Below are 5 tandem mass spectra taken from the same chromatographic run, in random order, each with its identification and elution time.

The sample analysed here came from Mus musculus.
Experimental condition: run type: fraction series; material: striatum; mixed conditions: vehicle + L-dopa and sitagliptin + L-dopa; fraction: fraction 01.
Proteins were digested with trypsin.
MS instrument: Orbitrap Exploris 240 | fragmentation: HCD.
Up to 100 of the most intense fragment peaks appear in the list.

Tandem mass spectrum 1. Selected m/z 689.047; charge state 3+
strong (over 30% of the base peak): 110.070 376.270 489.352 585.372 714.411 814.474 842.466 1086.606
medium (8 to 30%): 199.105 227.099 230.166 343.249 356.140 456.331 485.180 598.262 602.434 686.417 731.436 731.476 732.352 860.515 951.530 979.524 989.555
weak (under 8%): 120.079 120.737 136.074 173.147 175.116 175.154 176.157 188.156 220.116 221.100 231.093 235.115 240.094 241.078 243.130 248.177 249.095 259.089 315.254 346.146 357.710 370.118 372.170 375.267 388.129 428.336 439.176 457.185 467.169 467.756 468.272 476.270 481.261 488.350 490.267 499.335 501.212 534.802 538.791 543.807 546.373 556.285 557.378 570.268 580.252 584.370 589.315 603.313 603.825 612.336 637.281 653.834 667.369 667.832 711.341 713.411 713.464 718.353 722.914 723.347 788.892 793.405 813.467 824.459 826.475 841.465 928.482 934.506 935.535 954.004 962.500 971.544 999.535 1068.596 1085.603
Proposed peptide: (+229.16)-LIQ(+0.98)EQHPEEELIK(+229.16)
Estimated probability: 99%
Fragment matches:
imm. H	110.070
int PE-28	199.105
int PE	227.099
whole tag	230.166
int Q(+0.98)E-28	231.093
int HP	235.115
int Q(+0.98)E-18	241.078
int IQ(+0.98)	243.130
int Q(+0.98)E	259.089
a1	315.254
b1	343.249
int PEE	356.140
int EEE-18	370.118
int IQ(+0.98)E	372.170
y1	376.270
int EEE	388.129
a2	428.336
b2	456.331
b6-18^2+	481.261
int PEEE	485.180
y2	489.352
b6^2+	490.267
int EEEL	501.212
y7-18^2+	534.802
b7^2+	538.791
y7^2+	543.807
a3	557.378
b3	585.372
int PEEEL	598.262
y3	602.434
b8^2+	603.313
y8-17^2+	603.825
y8^2+	612.336
b9^2+	667.832
a4	686.417
int PEEELI	711.341
y4-18	713.464
b4	714.411
b10-18^2+	723.347
y4	731.476
b10^2+	732.352
b11^2+	788.892
a5	814.474
b5-18	824.459
b5	842.466
y5	860.515
a6	951.530
b6-17	962.500
y6-18	971.544
b6	979.524
y6	989.555
y7-18	1068.596
y7	1086.606
Recorded at 61.2 min

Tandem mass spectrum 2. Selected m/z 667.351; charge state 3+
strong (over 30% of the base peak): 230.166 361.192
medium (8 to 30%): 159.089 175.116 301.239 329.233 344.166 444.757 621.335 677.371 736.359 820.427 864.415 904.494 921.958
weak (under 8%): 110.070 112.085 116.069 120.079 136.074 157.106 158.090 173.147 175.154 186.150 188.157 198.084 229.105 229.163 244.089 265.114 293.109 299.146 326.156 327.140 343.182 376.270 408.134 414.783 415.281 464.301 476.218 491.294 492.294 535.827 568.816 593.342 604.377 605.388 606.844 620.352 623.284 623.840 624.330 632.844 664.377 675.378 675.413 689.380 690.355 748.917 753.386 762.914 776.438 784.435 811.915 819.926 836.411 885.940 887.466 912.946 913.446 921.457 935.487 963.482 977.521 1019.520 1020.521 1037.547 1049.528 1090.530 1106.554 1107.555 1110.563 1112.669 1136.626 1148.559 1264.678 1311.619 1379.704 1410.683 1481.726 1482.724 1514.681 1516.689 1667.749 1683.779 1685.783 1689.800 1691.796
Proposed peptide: (+229.16)-VYEDQVGK(+229.16)FDWR
Estimated probability: 99%
Fragment matches:
imm. R-17	112.085
imm. F	120.079
imm. Y	136.074
y1-18	157.106
y1-17	158.090
imm. W	159.089
y1	175.116
whole tag	230.166
int DQ	244.089
int YE-28	265.114
int YE	293.109
a1	301.239
b1	329.233
y2-18	343.182
y2-17	344.166
y2	361.192
int YED	408.134
int GK(+229.16)	415.281
a2	464.301
y3	476.218
b2	492.294
y7^2+	568.816
a3	593.342
int K(+229.16)FD	620.352
b3	621.335
y4	623.284
y8-18^2+	623.840
y8-17^2+	624.330
y8^2+	632.844
int GK(+229.16)FD	677.371
b8^2+	689.380
y9^2+	690.355
b4	736.359
b9^2+	762.914
b10-17^2+	811.915
b10^2+	820.427
y11^2+	836.411
b5	864.415
a6	935.487
b6	963.482
y6	1037.547
y7	1136.626
y8	1264.678
y9	1379.704
Recorded at 65.5 min

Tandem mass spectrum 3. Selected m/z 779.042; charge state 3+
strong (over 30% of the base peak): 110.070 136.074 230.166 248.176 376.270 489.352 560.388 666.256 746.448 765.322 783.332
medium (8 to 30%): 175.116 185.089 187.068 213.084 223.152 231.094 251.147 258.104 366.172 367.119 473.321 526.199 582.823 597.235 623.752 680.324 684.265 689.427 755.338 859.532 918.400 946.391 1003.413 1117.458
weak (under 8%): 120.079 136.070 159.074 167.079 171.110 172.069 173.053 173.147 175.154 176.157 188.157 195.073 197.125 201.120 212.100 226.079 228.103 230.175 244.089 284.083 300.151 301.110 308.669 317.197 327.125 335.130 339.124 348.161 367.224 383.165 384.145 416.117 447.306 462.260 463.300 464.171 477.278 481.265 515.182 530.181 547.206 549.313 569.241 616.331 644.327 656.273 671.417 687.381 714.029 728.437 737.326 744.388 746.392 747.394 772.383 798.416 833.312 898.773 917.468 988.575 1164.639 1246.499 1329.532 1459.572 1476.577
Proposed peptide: HIDC(+57.02)ASVYGNETEIGEALK(+229.16)
Estimated probability: 99%
Fragment matches:
imm. H	110.070
imm. Y	136.074
int AS	159.074
int IG	171.110
int GN	172.069
int GE	187.068
int ET-18	213.084
a2	223.152
int NE-18	226.079
whole tag	230.166
int ET	231.094
int NE	244.089
b2	251.147
int GEA	258.104
int EIG	300.151
int GNE	301.110
int YGN	335.130
b3-18	348.161
b3	366.172
y1	376.270
b7-18^2+	383.165
int YGNE	464.171
y2	489.352
b4	526.199
y3	560.388
a5	569.241
b5	597.235
b11^2+	623.752
a6	656.273
b6-18	666.256
y4-18	671.417
b6	684.265
y4	689.427
y5-18	728.437
y5	746.448
a7	755.338
b7-18	765.322
b7	783.332
y6	859.532
a8	918.400
b8	946.391
y7	988.575
b9	1003.413
b10	1117.458
b11	1246.499
b12-18	1329.532
b13	1476.577
Recorded at 60.1 min

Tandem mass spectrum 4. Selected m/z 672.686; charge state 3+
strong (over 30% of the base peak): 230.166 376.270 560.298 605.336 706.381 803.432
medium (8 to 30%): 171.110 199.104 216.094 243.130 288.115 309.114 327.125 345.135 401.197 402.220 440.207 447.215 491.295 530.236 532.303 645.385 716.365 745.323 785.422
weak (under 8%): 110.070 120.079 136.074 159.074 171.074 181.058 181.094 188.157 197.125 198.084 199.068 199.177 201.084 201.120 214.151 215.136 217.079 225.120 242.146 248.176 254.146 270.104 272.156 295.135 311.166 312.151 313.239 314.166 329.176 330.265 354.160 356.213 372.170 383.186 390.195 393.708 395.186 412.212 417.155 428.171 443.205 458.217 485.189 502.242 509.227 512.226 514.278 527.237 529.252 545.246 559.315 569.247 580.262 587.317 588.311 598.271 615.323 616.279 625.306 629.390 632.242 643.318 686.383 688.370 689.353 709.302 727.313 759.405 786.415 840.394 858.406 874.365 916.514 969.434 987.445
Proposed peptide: ESQISAEIELLPTNDK(+229.16)
Estimated probability: 99%
Fragment matches:
int SA	159.074
int PT-28	171.110
int PT-18	181.094
int SQ-18	198.084
b2-18	199.068
int PT	199.104
int AE	201.084
int IS	201.120
int QI-28	214.151
int EI-28	215.136
int SQ	216.094
b2	217.079
int EI-18	225.120
whole tag	230.166
int QI	242.146
int EI	243.130
int ISA-18	254.146
int SAE-18	270.104
int ISA	272.156
int SAE	288.115
int SQI-18	311.166
int AEI	314.166
b3-18	327.125
int SQI	329.176
b3	345.135
int EIE-18	354.160
int IEL	356.213
int EIE	372.170
y1	376.270
y5-17^2+	393.708
int ISAE	401.197
y5^2+	402.220
int PTND	428.171
b4-18	440.207
int AEIE	443.205
b4	458.217
y2	491.295
b5-18	527.237
b5	545.246
y3-17	588.311
b6-18	598.271
y3	605.336
b6	616.279
y4-18	688.370
y4-17	689.353
y4	706.381
b7-18	727.313
b7	745.323
y5-18	785.422
y5	803.432
b8-18	840.394
b8	858.406
y6	916.514
b9-18	969.434
b9	987.445
Recorded at 78.7 min

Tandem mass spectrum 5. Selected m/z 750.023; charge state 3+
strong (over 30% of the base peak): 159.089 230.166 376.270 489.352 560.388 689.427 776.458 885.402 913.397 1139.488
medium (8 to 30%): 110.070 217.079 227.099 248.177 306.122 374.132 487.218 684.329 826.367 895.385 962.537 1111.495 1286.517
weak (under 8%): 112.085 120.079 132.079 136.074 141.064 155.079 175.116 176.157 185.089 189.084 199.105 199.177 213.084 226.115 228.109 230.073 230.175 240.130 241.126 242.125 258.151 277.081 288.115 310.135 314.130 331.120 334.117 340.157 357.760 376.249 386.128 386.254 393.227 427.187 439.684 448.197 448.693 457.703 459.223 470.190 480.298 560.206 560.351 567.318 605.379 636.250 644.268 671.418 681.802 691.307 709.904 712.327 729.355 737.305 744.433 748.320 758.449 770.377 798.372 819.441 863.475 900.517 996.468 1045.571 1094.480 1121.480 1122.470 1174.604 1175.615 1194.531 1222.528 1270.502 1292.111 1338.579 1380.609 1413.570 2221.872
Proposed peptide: DNTRPGANSPEM(+15.99)WSEAIK(+229.16)
Estimated probability: 99%
Fragment matches:
imm. R-17	112.085
int PG	155.079
imm. W	159.089
int SP	185.089
int SE-28	189.084
int PE-28	199.105
int SE	217.079
int PGA	226.115
int PE	227.099
b2	230.073
whole tag	230.166
int TR	258.151
int EM(+15.99)	277.081
int SEA	288.115
int M(+15.99)W-28	306.122
int SPE	314.130
b3	331.120
int M(+15.99)W	334.117
int PGAN	340.157
int PEM(+15.99)	374.132
y1	376.270
int PGANS	427.187
b9-18^2+	448.197
b9-17^2+	448.693
a4	459.223
b4-17	470.190
b4	487.218
y2	489.352
int PEM(+15.99)W	560.206
y3	560.388
y4-18	671.418
a7	684.329
y4	689.427
b7	712.327
y5-18	758.449
y5	776.458
a8	798.372
b8	826.367
a9	885.402
b9-18	895.385
b9	913.397
y6	962.537
y7-64	1045.571
a11	1111.495
b11-18	1121.480
b11-17	1122.470
b11	1139.488
y8-64	1174.604
y8-64 M+1	1175.615
b12-64	1222.528
b12	1286.517
Recorded at 50.4 min